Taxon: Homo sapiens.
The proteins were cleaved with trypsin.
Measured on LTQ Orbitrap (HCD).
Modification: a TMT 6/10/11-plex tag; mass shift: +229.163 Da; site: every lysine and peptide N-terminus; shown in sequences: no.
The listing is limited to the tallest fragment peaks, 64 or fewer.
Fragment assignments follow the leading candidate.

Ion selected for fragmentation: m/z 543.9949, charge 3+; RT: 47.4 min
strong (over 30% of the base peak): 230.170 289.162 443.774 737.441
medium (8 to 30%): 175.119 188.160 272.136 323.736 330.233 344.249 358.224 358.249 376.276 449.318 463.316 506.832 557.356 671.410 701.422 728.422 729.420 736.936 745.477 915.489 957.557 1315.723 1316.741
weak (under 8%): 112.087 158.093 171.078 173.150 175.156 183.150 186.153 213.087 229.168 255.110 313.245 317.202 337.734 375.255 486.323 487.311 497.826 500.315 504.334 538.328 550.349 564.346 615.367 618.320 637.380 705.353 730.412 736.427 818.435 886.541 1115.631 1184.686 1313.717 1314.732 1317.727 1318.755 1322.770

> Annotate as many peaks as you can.
175.119  y1 +R
289.162  y2 +N
618.320  y5 +TLD
705.353  y6 +S
818.435  y7 +I
915.489  y8 +P
358.249  b2(2+) +QK
463.316  b4(2+) +PI
506.832  b5(2+) +S
557.356  b6(2+) +T
671.410  b8(2+) +LD
158.093  y1-17
272.136  y2-17
497.826  b5-18(2+)
330.233  a1
112.087  Imm-R-17
230.170  cleaved tag

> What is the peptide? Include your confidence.
  QKPISTLDNR [very high]